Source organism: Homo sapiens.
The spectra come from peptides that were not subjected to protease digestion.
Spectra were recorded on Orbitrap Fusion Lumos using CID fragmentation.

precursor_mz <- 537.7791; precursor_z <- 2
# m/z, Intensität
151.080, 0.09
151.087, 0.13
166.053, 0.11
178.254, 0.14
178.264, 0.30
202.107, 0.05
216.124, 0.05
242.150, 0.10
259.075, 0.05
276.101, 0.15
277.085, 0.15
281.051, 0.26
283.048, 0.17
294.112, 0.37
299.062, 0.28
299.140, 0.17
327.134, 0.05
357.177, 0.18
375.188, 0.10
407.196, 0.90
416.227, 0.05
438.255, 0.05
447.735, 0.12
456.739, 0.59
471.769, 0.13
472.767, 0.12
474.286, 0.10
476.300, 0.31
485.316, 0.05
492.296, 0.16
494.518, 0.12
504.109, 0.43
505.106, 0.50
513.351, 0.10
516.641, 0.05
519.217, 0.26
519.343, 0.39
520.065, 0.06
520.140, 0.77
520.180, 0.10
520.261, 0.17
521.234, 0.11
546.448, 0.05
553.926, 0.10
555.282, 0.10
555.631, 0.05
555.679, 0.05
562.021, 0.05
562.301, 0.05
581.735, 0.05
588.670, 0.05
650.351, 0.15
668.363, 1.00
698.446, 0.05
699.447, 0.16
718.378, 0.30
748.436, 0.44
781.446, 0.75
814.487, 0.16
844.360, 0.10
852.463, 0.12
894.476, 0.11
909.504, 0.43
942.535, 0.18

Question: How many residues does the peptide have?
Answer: 9 residues.

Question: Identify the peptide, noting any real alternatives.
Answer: QLDPTLLQM[Oxidation]
Probability: 99%

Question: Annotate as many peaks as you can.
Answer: b6 (668.363); y3 (407.196); b7 (781.446); b8 (909.504); y2 (294.112); y6 (718.378); b3 (357.177); b6-H2O (650.351); y2-H2O (276.101); y2-NH3 (277.085); y1 (166.053); b5 (555.282); b2 (242.150)

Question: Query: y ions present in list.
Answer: y1, y2, y3 and y6.